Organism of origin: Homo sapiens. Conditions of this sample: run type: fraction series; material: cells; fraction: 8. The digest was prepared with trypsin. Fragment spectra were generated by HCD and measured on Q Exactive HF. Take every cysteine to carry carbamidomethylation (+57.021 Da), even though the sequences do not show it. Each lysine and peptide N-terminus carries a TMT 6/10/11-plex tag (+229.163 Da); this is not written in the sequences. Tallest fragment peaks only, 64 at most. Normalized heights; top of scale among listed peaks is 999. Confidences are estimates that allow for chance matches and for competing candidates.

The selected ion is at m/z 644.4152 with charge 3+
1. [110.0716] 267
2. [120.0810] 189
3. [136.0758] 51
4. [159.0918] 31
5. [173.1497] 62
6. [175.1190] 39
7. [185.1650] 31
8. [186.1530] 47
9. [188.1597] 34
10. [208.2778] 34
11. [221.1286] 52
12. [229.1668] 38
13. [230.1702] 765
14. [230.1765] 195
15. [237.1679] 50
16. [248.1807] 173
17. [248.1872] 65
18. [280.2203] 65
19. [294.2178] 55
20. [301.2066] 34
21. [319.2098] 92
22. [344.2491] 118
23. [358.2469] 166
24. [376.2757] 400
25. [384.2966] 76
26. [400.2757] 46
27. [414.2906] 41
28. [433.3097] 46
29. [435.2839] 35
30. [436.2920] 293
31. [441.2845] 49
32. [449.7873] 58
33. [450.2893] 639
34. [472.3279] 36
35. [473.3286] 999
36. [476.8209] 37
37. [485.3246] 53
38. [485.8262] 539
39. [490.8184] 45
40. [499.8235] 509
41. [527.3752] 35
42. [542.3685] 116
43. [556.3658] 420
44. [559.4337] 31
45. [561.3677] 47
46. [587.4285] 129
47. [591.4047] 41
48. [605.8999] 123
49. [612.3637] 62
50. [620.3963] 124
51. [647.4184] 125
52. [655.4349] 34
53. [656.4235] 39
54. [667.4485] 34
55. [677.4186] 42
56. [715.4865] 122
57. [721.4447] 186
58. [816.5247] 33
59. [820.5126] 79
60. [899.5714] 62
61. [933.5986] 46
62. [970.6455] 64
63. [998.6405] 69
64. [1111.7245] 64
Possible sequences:
- KQPSVLVTFPK, probability 0.99
Modified residues: only the fixed ones; Mass error: +0.7 ppm; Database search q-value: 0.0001; Protein's organism: Homo sapiens; Measured neutral mass: 1930.224 Da; Order not fixed by the main ion series: P3-S4
Annotated peaks:
1. [110.0716] 267 n/a
2. [120.0810] 189 immonium F
3. [136.0758] 51 n/a
4. [159.0918] 31 n/a
5. [173.1497] 62 n/a
6. [175.1190] 39 n/a
7. [185.1650] 31 n/a
8. [186.1530] 47 n/a
9. [188.1597] 34 n/a
10. [208.2778] 34 n/a
11. [221.1286] 52 n/a
12. [229.1668] 38 n/a
13. [230.1702] 765 whole tag
14. [230.1765] 195 n/a
15. [237.1679] 50 y2++
16. [248.1807] 173 n/a
17. [248.1872] 65 n/a
18. [280.2203] 65 n/a
19. [294.2178] 55 b1++
20. [301.2066] 34 n/a
21. [319.2098] 92 n/a
22. [344.2491] 118 n/a
23. [358.2469] 166 b2++
24. [376.2757] 400 y1
25. [384.2966] 76 n/a
26. [400.2757] 46 n/a
27. [414.2906] 41 n/a
28. [433.3097] 46 n/a
29. [435.2839] 35 n/a
30. [436.2920] 293 n/a
31. [441.2845] 49 b4-H2O++
32. [449.7873] 58 n/a
33. [450.2893] 639 b4++
34. [472.3279] 36 n/a
35. [473.3286] 999 y2
36. [476.8209] 37 n/a
37. [485.3246] 53 n/a
38. [485.8262] 539 n/a
39. [490.8184] 45 b5-H2O++
40. [499.8235] 509 b5++
41. [527.3752] 35 n/a
42. [542.3685] 116 n/a
43. [556.3658] 420 b6++
44. [559.4337] 31 a1
45. [561.3677] 47 n/a
46. [587.4285] 129 b1
47. [591.4047] 41 n/a
48. [605.8999] 123 b7++
49. [612.3637] 62 n/a
50. [620.3963] 124 y3
51. [647.4184] 125 b8-H2O++
52. [655.4349] 34 n/a
53. [656.4235] 39 b8++
54. [667.4485] 34 n/a
55. [677.4186] 42 n/a
56. [715.4865] 122 b2
57. [721.4447] 186 y4
58. [816.5247] 33 n/a
59. [820.5126] 79 y5
60. [899.5714] 62 b4
61. [933.5986] 46 y6
62. [970.6455] 64 a5
63. [998.6405] 69 b5
64. [1111.7245] 64 b6